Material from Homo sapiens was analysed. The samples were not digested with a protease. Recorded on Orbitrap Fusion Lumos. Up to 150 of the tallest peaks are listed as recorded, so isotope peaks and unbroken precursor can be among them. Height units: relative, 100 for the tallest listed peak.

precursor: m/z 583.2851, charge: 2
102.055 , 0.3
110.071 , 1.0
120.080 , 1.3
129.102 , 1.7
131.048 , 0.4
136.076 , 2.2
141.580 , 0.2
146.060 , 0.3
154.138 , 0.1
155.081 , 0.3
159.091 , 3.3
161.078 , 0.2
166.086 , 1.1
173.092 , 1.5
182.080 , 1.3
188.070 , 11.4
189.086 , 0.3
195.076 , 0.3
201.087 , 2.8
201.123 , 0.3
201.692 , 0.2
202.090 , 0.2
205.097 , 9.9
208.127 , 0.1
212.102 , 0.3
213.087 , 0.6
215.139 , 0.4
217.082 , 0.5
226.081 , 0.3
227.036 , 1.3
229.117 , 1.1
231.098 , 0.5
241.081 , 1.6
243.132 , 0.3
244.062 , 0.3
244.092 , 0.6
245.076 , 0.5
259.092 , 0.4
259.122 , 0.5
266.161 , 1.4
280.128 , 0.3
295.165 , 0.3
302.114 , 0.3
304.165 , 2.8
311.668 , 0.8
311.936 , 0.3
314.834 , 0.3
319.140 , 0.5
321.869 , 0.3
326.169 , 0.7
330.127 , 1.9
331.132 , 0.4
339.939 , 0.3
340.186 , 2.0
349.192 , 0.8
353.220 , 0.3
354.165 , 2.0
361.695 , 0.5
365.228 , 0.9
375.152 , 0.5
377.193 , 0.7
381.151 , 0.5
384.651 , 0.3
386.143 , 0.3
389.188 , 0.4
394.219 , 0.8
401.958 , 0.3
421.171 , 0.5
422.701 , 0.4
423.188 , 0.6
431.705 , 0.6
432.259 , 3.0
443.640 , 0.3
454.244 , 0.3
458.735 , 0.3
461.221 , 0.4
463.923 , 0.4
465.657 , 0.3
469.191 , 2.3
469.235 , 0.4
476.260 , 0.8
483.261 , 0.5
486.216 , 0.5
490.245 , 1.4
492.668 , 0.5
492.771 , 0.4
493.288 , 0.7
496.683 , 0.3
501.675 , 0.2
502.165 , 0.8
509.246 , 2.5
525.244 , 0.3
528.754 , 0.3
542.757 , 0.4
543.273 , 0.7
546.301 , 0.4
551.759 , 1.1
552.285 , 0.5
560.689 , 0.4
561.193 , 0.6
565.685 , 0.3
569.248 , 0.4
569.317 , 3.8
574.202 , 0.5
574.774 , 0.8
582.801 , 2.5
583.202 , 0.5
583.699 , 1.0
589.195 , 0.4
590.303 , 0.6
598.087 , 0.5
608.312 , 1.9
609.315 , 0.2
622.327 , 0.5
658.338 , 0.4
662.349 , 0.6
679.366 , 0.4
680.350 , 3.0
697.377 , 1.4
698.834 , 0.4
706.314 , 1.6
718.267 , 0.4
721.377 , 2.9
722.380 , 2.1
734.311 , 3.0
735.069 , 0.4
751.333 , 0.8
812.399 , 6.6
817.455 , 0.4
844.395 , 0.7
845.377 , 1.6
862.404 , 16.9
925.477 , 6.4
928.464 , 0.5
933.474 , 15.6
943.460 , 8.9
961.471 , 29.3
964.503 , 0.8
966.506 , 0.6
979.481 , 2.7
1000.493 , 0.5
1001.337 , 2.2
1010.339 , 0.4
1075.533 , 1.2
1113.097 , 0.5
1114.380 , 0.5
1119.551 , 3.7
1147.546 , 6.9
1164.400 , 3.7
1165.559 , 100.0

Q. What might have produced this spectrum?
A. [-17.0265]-QELDQHKVW (high)

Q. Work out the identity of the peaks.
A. immonium E = 102.055 | immonium H = 110.071 | immonium W = 159.091 | y_1 = 205.097 | a_2 = 213.087 | b_2 = 241.081 | y_2 = 304.165 | a_3 = 326.169 | y_5++ = 349.192 | b_3 = 354.165 | int(HKV) = 365.228 | int(DQH) = 381.151 | int(QHK) = 394.219 | b_7-H2O++ = 422.701 | b_7-NH3++ = 423.188 | b_7++ = 431.705 | y_3 = 432.259 | y_7-H2O++ = 454.244 | b_4 = 469.191 | int(ELDQ) = 486.216 | int(QHKV) = 493.288 | int(DQHK) = 509.246 | y_4 = 569.317 | p-NH3++ = 574.774 | y_5-NH3 = 680.350 | y_5 = 697.377 | a_6 = 706.314 | b_6 = 734.311 | y_6 = 812.399 | b_7-H2O = 844.395 | b_7-NH3 = 845.377 | b_7 = 862.404 | a_8 = 933.474 | b_8-H2O = 943.460 | b_8 = 961.471 | p = 1165.559